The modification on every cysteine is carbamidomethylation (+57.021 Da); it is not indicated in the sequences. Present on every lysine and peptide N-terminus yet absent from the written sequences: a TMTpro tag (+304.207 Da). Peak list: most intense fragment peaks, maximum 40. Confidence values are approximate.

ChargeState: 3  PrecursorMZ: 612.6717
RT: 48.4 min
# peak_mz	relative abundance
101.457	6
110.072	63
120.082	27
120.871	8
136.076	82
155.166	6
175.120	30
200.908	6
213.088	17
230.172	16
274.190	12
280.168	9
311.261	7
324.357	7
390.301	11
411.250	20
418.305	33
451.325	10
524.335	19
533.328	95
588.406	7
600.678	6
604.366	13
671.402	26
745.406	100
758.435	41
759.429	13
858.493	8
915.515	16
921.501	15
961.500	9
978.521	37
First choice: IDPDLGYSFLHVR [near certain, 99%]
Molecular formula: C79[13C]7H131N19[15N]2O23 | Theoretical neutral mass: 1834.9902 Da | Cleavages seen: 11 of 12 | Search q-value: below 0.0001 | Protein match: Frizzled-3 (Fzd3, Q61086) | Position in protein: 171-183
Labelled peaks:
- b4, 745.406
- b2, 533.328
- imm. Y, 136.076
- imm. H, 110.072
- y6, 758.435
- y8, 978.521
- b1, 418.305
- y1, 175.120
- imm. F, 120.082
- y5, 671.402
- y3, 411.250
- y4, 524.335
- DP internal, 213.088
- b6, 915.515
- y7, 921.501
- y2, 274.190
- y8-NH3, 961.500
- b5, 858.493

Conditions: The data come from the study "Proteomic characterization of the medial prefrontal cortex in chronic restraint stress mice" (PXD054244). This one is from Mus musculus. Proteolytic enzyme: trypsin. Mass spectrometer: Orbitrap Fusion Lumos.